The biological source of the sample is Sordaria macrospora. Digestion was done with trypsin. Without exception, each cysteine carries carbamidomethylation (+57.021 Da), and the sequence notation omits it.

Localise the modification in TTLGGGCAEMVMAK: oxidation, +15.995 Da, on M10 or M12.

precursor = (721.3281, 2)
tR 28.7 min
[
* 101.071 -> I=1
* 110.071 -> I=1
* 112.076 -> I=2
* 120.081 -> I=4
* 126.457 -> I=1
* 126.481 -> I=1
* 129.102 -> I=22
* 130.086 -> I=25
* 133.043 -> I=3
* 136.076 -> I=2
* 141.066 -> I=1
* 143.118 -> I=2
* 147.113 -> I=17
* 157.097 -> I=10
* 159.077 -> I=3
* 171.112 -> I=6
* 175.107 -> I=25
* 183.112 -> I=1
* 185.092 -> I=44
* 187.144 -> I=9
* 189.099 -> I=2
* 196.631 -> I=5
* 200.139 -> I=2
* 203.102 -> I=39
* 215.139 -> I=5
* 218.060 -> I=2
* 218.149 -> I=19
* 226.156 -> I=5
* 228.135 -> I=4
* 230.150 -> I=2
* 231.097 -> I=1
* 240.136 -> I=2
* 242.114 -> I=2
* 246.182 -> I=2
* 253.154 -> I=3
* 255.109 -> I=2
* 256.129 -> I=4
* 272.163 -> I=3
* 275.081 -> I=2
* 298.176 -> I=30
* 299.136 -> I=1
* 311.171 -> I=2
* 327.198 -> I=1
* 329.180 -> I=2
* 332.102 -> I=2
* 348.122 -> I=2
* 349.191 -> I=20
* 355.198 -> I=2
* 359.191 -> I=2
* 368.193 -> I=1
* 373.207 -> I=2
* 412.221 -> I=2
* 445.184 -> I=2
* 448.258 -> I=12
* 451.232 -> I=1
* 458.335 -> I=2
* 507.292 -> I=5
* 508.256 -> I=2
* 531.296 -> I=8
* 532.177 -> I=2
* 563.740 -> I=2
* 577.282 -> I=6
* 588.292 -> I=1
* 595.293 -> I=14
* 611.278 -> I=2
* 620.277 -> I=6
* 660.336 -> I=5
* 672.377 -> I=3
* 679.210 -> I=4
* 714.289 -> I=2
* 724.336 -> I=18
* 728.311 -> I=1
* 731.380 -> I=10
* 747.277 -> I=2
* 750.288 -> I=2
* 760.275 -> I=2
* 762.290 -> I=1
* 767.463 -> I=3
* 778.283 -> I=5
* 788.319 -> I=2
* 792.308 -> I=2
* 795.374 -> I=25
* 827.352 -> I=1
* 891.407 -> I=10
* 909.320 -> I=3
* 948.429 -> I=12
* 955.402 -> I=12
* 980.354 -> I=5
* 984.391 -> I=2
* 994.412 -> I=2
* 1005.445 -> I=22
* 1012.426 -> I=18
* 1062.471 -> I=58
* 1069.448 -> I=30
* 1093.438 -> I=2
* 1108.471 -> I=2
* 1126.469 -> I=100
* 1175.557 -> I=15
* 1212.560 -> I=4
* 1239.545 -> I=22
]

On the basis of y3 at 349.191 and y4 at 448.258, the site that fits is M10, not M12. Site: M10. Peptide: TTLGGGCAEM[+15.9949]VMAK.

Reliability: almost certain
What each peak is: 129.102 is y1-H2O, 130.086 is y1-NH3, 133.043 is imm. C(cam), 143.118 is int. LG-CO, 147.113 is y1, 171.112 is int. LG, 175.107 is a2, 185.092 is b2-H2O, 187.144 is int. TL-CO, 200.139 is y2-H2O, 203.102 is b2, 215.139 is int. TL, 218.060 is int. GC, 218.149 is y2, 228.135 is int. LGG, 275.081 is int. GGC, 298.176 is b3-H2O, 329.180 is int. TLGG, 332.102 is int. GGGC, 348.122 is int. AEM[+15.9949], 349.191 is y3, 355.198 is b4-H2O, 373.207 is b4, 412.221 is b5-H2O, 448.258 is y4, 531.296 is y5-CH4SO, 563.740 is y11++, 595.293 is y5, 611.278 is y12-H2O++, 620.277 is y12++, 660.336 is y6-CH4SO, 724.336 is y6, 795.374 is y7, 891.407 is y8-CH4SO, 948.429 is y9-CH4SO, 955.402 is y8, 1005.445 is y10-CH4SO, 1012.426 is y9, 1062.471 is y11-CH4SO, 1069.448 is y10, 1126.469 is y11, 1175.557 is y12-CH4SO, 1239.545 is y12